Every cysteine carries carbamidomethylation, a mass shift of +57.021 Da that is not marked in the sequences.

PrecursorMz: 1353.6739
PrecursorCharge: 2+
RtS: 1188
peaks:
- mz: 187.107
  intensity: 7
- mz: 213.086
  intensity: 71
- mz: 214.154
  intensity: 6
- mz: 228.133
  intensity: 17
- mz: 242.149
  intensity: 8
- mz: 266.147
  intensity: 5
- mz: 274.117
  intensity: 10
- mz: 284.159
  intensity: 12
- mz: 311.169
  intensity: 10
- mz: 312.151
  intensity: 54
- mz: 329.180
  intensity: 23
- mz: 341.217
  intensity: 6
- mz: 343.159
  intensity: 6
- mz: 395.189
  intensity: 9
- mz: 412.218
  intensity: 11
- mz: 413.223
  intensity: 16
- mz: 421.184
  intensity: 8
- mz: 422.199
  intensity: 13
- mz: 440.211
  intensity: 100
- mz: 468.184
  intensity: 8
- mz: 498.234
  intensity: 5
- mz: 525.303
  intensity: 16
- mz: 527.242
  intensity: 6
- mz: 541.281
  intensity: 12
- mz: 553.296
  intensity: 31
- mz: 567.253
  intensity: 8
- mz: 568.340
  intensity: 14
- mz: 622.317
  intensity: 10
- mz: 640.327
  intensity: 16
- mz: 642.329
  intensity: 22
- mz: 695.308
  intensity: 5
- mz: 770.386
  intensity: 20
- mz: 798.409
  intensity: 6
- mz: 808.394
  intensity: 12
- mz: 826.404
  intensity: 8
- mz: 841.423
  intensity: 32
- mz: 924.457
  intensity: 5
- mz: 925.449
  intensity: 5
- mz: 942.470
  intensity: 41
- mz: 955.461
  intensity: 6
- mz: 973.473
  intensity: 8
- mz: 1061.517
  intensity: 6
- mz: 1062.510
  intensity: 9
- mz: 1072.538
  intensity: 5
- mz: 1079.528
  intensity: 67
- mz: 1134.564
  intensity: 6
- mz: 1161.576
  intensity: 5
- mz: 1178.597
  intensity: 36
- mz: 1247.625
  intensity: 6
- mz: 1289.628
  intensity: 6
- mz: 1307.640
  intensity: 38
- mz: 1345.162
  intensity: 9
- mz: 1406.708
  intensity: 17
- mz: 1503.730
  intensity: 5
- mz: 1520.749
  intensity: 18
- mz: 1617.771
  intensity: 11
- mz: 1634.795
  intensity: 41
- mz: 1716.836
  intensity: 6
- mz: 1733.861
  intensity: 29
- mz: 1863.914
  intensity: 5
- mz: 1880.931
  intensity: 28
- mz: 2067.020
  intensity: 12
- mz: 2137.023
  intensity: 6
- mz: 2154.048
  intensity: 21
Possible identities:
1. PDVQISWFVNNVEVHTAQTQTHR, 98%
Error: +0.8 ppm
Explained intensity: 93%
Cleavages seen: 19 of 22
Observed mass: 2705.333 Da
Specificity: one end was not made by the enzyme
Order not fixed by the main ion series: P1-D2, T21-R23
Annotation:
213.09	b2
214.15	internal QI-CO
228.13	internal VQ
242.15	internal QI
274.12	internal SW
284.16	a3
311.17	internal QIS-H2O
312.15	b3
329.18	internal QIS
341.22	internal VQI
343.16	internal DVQ
412.22	a4
413.22	y3
421.18	internal SWF
422.20	b4-H2O
440.21	b4
525.30	a5
541.28	y4
553.30	b5
622.32	b6-H2O
640.33	b6
642.33	y5
770.39	y6
798.41	a7
808.39	b7-H2O
826.40	b7
841.42	y7
924.46	y8-H2O
925.45	y8-NH3
942.47	y8
955.46	b8-H2O
973.47	b8
1061.52	y9-H2O
1062.51	y9-NH3
1072.54	b9
1079.53	y9
1161.58	y10-NH3
1178.60	y10
1247.63	y21++
1289.63	y11-H2O
1307.64	y11
1345.16	p-NH3++
1406.71	y12
1503.73	y13-NH3
1520.75	y13
1617.77	y14-NH3
1634.80	y14
1716.84	y15-NH3
1733.86	y15
1863.91	y16-NH3
1880.93	y16
2067.02	y17
2137.02	y18-NH3
2154.05	y18

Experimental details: Digestion was done with trypsin. Instrument: Q Exactive, HCD.